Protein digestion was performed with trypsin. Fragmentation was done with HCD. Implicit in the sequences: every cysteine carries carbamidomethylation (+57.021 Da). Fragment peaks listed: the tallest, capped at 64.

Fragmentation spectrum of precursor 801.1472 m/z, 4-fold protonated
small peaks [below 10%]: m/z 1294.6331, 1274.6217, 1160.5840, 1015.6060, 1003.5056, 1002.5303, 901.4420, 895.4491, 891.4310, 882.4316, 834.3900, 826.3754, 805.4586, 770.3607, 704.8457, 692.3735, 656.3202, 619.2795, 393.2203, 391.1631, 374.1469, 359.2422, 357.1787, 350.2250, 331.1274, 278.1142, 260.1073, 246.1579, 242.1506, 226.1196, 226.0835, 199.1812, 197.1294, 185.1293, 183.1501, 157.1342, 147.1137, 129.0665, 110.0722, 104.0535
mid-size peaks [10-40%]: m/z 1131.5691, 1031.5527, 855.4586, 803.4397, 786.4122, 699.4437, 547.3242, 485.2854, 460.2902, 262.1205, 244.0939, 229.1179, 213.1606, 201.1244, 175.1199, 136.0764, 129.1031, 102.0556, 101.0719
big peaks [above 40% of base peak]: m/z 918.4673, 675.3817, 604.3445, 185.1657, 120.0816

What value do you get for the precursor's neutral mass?
Using (m/z − 1.00728) × 4, the mass is 3200.560 Da.

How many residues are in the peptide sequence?
28 residues in total.

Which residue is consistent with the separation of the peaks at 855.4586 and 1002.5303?
The observed gap, 147.0717, agrees with the residue mass of phenylalanine (F), 147.0684.

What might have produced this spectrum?
IVEEANKAFEYNMQIFNELDQAGSTLAR (0.99)

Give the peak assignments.
immonium Q (101.0719) | immonium E (102.0556) | immonium M (104.0535) | immonium F (120.0816) | int. AG (129.0665) | immonium Y (136.0764) | int. LA-CO (157.1342) | y1 (175.1199) | int. LA (185.1293) | a2 (185.1657) | int. VE-CO (201.1244) | b2 (213.1606) | int. NE-H2O (226.0835) | int. VE (229.1179) | int. QI (242.1506) | int. NE (244.0939) | y2 (246.1579) | int. MQ (260.1073) | int. FN (262.1205) | int. YN (278.1142) | int. NEL (357.1787) | y3 (359.2422) | int. FNE (391.1631) | y8-H2O²⁺ (393.2203) | y4 (460.2902) | y5 (547.3242) | y6 (604.3445) | b6 (656.3202) | y7 (675.3817) | b12²⁺ (704.8457) | b13²⁺ (770.3607) | y8-NH3 (786.4122) | y8 (803.4397) | b14²⁺ (834.3900) | b8 (855.4586) | b15-NH3²⁺ (882.4316) | y9-NH3 (901.4420) | y9 (918.4673) | b9 (1002.5303) | y10 (1031.5527) | b10 (1131.5691) | y11 (1160.5840) | y12 (1274.6217) | b11 (1294.6331)

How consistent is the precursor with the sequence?
The theoretical m/z is 801.1435, which gives an error of +4.6 ppm.